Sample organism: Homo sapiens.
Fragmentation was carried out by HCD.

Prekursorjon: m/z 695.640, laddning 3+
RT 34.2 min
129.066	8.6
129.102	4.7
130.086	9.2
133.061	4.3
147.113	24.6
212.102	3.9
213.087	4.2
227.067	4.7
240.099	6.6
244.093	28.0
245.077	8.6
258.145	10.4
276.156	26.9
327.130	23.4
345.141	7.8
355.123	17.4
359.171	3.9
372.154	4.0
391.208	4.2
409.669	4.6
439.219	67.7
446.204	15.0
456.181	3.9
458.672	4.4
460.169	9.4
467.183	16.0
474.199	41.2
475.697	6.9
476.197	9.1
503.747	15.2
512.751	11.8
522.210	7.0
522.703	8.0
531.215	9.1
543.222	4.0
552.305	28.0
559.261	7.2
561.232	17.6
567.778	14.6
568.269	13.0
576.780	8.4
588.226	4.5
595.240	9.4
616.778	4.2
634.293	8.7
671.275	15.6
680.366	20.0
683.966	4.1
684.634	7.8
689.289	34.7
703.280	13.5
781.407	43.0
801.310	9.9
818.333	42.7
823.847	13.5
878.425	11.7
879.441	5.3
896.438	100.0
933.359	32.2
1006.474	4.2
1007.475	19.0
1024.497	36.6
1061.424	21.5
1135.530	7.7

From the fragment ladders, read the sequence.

The precursor appears at m/z 695.640 with charge 3+; its neutral mass is 2083.898 Da.

Start at 19.018 (water plus a proton) and follow the y series from the C-terminus:
y1 147.113: +128.095 = K
y2 276.156: +129.043 = E
y3 439.219: +163.063 = Y
y4 552.305: +113.086 = L/I
y5 680.366: +128.061 = Q
y6 781.407: +101.041 = T
y7 896.438: +115.031 = D
y8 1024.497: +128.059 = Q
MH+ minus the last y ion: 1060.41 = a gap, not read here

b ladder, read from the N-terminal end, beginning with a proton (1.007):
b2 213.087: +212.080 = a gap that may be D + P (this step gives no order)
b3 327.130: +114.043 = N
b4 474.199: +147.069 = F
b5 561.232: +87.033 = S
b6 689.289: +128.057 = Q
b7 818.333: +129.044 = E
b8 933.359: +115.026 = D
b9 1061.424: +128.065 = Q

Result: [212.080]NFSQEDQQDTQLYEK, incomplete where a mass is shown. L is written for L/I.

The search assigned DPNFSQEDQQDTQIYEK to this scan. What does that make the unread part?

DP accounts for the 212.080 gap (calc. 212.080).
Its calculated mass is 2083.897 Da, and the precursor gives 2083.898.

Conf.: probable
Alternatives: PDNFSQEDQQDTQIYEK (unlikely)
Explained peaks, assuming the first: [(896.438, "y7"), (439.219, "y3"), (781.407, "y6"), (818.333, "b7"), (474.199, "b4"), (1024.497, "y8"), (689.289, "b6"), (933.359, "b8"), (244.093, "internal-DQ"), (552.305, "y4"), (276.156, "y2"), (147.113, "y1"), (327.130, "b3"), (1061.424, "b9"), (680.366, "y5"), (1007.475, "y8-NH3"), (561.232, "b5"), (671.275, "b6-H2O"), (503.747, "y8-H2O^2"), (446.204, "a4"), (567.778, "y9-H2O^2"), (568.269, "y9-NH3^2"), (512.751, "y8^2"), (878.425, "y7-H2O"), (258.145, "y2-H2O"), (801.310, "b7-NH3"), (460.169, "internal-SQED"), (130.086, "y1-NH3"), (634.293, "y10^2"), (245.077, "internal-ED"), (576.780, "y9^2"), (345.141, "internal-SQE"), (1135.530, "y9-NH3"), (129.102, "y1-H2O"), (227.067, "internal-ED-H2O"), (391.208, "y6^2"), (213.087, "b2"), (543.222, "b5-H2O"), (372.154, "internal-DQQ"), (212.102, "internal-PN"), (359.171, "internal-PNF")]